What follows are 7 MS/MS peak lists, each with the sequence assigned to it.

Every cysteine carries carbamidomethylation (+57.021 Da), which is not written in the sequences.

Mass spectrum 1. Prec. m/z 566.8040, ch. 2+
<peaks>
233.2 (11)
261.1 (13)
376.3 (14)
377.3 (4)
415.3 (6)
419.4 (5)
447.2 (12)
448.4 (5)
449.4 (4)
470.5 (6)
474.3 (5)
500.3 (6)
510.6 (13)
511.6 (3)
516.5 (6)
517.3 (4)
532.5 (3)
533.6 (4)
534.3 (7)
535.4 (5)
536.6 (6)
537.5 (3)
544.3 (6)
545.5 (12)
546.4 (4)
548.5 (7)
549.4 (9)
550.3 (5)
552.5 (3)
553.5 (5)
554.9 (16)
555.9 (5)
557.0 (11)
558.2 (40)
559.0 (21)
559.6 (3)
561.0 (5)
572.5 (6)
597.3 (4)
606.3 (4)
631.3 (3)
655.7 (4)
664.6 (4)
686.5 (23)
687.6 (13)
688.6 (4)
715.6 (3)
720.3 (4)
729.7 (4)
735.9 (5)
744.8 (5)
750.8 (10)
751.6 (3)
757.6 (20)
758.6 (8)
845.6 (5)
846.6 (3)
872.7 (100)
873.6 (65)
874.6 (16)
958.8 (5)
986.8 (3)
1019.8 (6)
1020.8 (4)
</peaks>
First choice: IFDADPSVLR (0.98)
What each peak is: 872.7 = y8 | 873.6 = y8 iso1 | 558.2 = precursor-H2O++ | 686.5 = y6 | 757.6 = y7 | 376.3 = b3 | 510.6 = y9++ | 687.6 = y6 iso1 | 261.1 = b2 | 447.2 = b4 | 233.2 = a2 | 758.6 = y7 iso1 | 544.3 = b5-H2O | 1019.8 = y9 | 474.3 = y4 | 845.6 = b8 | 419.4 = a4 | 553.5 = y5-H2O | 958.8 = b9 | 377.3 = b3 iso1 | 1020.8 = y9 iso1 | 846.6 = b8 iso1

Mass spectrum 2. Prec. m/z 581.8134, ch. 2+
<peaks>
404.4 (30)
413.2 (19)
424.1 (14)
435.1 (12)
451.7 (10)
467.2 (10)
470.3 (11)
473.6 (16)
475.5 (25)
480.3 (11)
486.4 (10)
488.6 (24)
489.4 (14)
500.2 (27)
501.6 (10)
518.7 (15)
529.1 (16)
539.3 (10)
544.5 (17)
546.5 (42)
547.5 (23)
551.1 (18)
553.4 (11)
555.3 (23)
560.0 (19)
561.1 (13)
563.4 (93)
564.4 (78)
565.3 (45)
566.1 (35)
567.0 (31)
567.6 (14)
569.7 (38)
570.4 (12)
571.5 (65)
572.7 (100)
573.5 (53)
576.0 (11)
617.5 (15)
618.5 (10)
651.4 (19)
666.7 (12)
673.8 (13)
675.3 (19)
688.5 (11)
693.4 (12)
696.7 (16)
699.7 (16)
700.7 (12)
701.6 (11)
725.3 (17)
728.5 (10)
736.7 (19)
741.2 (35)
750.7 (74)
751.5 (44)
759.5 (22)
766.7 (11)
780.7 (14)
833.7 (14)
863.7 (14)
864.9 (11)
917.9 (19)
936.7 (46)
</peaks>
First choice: ADLLGFAAGTAR (0.99)
What each peak is: 572.7 = precursor-H2O++ | 750.7 = y8 | 751.5 = y8 iso1 | 546.5 = y6 | 404.4 = y4 | 475.5 = y5 | 759.5 = b8 | 617.5 = b6 | 863.7 = y9 | 693.4 = y7 | 688.5 = b7

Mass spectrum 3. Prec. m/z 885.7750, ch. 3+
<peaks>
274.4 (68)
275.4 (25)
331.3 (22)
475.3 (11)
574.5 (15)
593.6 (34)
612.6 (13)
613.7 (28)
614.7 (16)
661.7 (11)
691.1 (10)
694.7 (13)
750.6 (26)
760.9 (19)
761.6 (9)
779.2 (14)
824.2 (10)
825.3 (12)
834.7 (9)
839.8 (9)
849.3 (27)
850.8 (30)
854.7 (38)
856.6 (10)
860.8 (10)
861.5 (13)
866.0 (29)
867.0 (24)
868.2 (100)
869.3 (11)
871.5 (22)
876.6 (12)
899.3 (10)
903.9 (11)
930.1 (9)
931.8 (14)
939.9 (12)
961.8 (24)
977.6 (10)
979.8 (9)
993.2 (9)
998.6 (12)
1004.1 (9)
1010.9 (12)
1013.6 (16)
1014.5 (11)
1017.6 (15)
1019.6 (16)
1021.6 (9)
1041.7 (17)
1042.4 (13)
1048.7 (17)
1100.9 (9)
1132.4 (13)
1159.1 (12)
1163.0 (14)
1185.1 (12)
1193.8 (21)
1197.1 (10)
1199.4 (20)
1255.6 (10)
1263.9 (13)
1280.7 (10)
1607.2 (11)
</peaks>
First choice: FDDVEEVSSALAEYIVQVSNEAIK (0.90)
What each peak is: 868.2 = y16++ | 871.5 = y8-NH3 | 331.3 = y3 | 1041.7 = b19++ | 574.5 = y5 | 1263.9 = y11 | 661.7 = y6 | 834.7 = b7 | 1100.9 = y10

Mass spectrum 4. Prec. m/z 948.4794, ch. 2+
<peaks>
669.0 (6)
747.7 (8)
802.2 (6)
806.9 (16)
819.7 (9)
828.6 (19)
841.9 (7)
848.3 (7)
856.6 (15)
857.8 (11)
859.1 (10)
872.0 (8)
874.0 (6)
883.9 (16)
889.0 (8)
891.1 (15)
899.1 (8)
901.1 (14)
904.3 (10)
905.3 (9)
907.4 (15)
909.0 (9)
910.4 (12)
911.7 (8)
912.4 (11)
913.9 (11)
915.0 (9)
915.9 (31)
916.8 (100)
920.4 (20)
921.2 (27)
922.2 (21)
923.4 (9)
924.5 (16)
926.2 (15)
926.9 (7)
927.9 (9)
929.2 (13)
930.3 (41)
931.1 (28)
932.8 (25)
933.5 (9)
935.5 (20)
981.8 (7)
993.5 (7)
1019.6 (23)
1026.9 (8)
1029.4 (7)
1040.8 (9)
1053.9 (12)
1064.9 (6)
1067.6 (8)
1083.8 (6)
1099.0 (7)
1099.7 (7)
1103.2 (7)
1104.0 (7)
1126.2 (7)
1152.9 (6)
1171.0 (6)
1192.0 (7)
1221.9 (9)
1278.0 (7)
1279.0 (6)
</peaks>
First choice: IQYLTGHYTNM[Oxidation]AQAIR (0.90)
What each peak is: 920.4 = y8

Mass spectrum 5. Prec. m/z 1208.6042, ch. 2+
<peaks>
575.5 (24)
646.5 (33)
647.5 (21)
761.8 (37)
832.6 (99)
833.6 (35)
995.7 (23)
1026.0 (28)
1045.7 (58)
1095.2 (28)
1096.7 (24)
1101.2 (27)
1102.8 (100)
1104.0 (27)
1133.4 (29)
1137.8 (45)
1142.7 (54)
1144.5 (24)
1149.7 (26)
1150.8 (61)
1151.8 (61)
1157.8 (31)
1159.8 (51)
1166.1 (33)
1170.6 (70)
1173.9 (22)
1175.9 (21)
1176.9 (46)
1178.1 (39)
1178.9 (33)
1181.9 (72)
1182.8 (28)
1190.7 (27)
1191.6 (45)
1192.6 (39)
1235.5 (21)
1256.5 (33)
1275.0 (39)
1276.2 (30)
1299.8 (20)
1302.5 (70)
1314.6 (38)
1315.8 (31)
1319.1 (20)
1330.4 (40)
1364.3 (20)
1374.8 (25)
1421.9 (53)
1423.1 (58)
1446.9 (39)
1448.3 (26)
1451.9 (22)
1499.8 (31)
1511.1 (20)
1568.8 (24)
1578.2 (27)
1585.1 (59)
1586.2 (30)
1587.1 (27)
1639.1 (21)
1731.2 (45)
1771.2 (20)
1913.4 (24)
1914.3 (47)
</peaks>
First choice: VVYIVEEYFATGNVADAATDLR (0.90)
What each peak is: 1102.8 = y11 | 832.6 = y8 or b7 | 1585.1 = y15 | 1423.1 = y14 iso1 | 1045.7 = y10 | 1142.7 = b9 | 1421.9 = y14 | 1275.0 = y13 | 761.8 = y7 | 646.5 = y6 | 1586.2 = y15 iso1 | 1104.0 = y11 iso1 | 575.5 = y5 | 995.7 = b8 | 1639.1 = b15-NH3 | 1771.2 = b16

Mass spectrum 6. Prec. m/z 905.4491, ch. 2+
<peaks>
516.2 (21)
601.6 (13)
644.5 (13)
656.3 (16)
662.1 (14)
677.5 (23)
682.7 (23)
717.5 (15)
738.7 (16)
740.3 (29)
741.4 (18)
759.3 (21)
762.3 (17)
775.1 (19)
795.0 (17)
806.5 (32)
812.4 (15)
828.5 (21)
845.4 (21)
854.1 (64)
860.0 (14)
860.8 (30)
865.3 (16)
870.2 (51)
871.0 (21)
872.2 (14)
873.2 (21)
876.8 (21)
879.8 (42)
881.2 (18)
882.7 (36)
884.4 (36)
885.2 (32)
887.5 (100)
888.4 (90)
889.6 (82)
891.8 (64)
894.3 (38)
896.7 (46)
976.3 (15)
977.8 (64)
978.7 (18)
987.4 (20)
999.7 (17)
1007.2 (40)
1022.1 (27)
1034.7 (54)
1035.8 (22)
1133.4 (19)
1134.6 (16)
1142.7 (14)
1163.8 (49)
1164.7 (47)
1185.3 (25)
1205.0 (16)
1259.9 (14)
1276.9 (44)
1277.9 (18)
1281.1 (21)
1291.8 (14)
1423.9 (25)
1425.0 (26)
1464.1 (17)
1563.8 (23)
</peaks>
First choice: SVTVFIEDNQSGGEVTK (0.99)
What each peak is: 891.8 = b8 | 1034.7 = y10 | 1163.8 = y11 | 896.7 = precursor-H2O++ | 1276.9 = y12 | 1425.0 = y13 iso1 | 1423.9 = y13 | 677.5 = y7 | 1035.8 = y10 iso1 | 1277.9 = y12 iso1 | 762.3 = y14++ | 1259.9 = b12-H2O or y12-NH3

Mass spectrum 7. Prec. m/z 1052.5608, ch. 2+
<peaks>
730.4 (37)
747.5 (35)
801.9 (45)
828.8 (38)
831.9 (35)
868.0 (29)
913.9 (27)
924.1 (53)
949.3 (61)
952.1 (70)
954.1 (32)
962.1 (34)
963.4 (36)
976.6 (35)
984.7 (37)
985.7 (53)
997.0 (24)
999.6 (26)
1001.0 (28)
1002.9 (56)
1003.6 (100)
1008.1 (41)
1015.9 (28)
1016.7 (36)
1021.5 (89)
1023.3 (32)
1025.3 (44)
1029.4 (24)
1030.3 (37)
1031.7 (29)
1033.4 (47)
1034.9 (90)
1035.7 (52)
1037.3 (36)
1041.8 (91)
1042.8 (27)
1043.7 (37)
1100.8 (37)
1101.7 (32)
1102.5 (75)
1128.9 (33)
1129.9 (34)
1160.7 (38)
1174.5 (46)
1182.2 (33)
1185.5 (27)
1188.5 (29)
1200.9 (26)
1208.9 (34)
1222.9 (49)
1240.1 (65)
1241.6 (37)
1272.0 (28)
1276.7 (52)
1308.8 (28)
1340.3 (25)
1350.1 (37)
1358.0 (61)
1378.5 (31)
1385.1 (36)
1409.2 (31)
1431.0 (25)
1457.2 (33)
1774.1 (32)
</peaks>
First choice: SGEQVFVSAASGGVGLAAGQIAK (0.90)
What each peak is: 1041.8 = y12 | 1358.0 = y16 | 1276.7 = b14 | 828.8 = y9 | 1043.7 = precursor-H2O++ | 984.7 = y11 | 747.5 = b7 | 976.6 = b10 | 1128.9 = y13 | 1457.2 = y17 | 1774.1 = b20 | 1042.8 = y12 iso1

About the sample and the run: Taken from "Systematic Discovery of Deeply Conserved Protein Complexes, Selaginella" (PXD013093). The sample is from Selaginella moellendorffii. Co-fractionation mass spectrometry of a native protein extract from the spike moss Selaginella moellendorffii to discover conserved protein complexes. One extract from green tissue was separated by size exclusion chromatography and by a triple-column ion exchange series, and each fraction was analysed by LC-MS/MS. Proteins were subjected to digestion with trypsin. Mass spectrometer: Orbitrap Fusion Lumos. MS2 resolution: low (0.5 m/z tolerance).